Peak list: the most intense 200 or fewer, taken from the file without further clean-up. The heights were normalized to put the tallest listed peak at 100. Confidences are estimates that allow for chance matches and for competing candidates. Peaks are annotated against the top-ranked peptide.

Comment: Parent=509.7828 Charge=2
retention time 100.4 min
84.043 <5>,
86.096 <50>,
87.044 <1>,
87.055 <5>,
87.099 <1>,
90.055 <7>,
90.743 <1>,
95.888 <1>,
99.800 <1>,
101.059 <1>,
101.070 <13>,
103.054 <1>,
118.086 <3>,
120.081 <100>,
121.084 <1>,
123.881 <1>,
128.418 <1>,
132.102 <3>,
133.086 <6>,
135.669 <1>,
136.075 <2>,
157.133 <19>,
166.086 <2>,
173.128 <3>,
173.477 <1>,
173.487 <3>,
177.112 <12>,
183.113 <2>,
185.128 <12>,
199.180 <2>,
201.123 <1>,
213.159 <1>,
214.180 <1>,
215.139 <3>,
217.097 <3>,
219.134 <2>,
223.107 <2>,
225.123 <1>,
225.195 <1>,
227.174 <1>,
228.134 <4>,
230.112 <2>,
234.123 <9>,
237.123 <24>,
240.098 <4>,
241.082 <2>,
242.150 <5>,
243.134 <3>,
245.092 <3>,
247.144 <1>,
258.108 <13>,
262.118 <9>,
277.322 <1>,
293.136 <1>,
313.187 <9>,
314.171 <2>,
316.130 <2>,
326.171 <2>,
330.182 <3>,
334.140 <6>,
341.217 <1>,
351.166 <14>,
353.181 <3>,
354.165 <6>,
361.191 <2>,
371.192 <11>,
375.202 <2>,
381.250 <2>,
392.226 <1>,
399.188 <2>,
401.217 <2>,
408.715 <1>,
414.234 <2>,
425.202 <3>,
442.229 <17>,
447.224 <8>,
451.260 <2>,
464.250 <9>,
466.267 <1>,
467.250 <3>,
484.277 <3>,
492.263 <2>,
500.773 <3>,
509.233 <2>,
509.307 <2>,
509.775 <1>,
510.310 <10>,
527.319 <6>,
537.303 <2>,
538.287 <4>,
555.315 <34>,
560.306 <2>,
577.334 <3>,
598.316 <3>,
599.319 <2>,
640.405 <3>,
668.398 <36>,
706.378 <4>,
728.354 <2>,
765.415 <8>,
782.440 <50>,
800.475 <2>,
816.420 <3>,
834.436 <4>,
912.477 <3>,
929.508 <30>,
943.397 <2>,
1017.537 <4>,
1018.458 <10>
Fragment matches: 90.055 is y1, 237.123 is y2, 351.166 is y3, 464.250 is y4, 577.334 is y5, 706.378 is y6, 834.436 is y7, 185.128 is b2, 313.187 is b3, 442.229 is b4, 555.315 is b5, 668.398 is b6, 782.440 is b7, 929.508 is b8, 334.140 is y3-NH3, 447.224 is y4-NH3, 560.306 is y5-NH3, 816.420 is y7-H2O, 425.202 is b4-NH3, 537.303 is b5-H2O, 538.287 is b5-NH3, 765.415 is b7-NH3, 912.477 is b8-NH3, 157.133 is a2, 414.234 is a4, 527.319 is a5, 640.405 is a6, 500.773 is p-H2O²⁺, 199.180 is internal LL-CO, 215.139 is internal EL-CO, 225.123 is internal EL-H2O, 227.174 is internal LL, 228.134 is internal LN, 230.112 is internal QE-CO, 234.123 is internal NF-CO, 240.098 is internal QE-H2O, 242.150 is internal LQ, 243.134 is internal EL, 258.108 is internal QE, 262.118 is internal NF, 341.217 is internal LLN, 353.181 is internal LQE-H2O, 371.192 is internal LQE, 375.202 is internal LNF, 484.277 is internal LQEL, 84.043 is immonium E-H2O, 86.096 is immonium L/I, 87.055 is immonium N, 101.070 is immonium Q, 120.081 is immonium F, 87.099 is immonium L/I iso1, 121.084 is immonium F iso1
Peptide matches:
* ALQELLNFA (confidence 0.99)
Modifications: none | Theoretical neutral mass: 1017.5495 Da | Precursor error: +1.5 ppm | Matched intensity: 81% | Backbone bonds with an ion: 7 of 8 | Source protein: Ran-binding protein 6 (RANBP6, O60518) | Location: 1097-1105 | Order not shown by the fragments: A1-L2

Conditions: The sample was obtained from Homo sapiens. Experimental condition: run type: fraction series; strain: SK-N-MC expressing HLA-A*02:01; material: cells; health: Ewing sarcoma; treatment: untreated; extract: HLA class I peptides (bb7.2 immunoprecipitation); fraction: 5. No digest: the peptides were measured without adding a protease. Instrument: Orbitrap Fusion.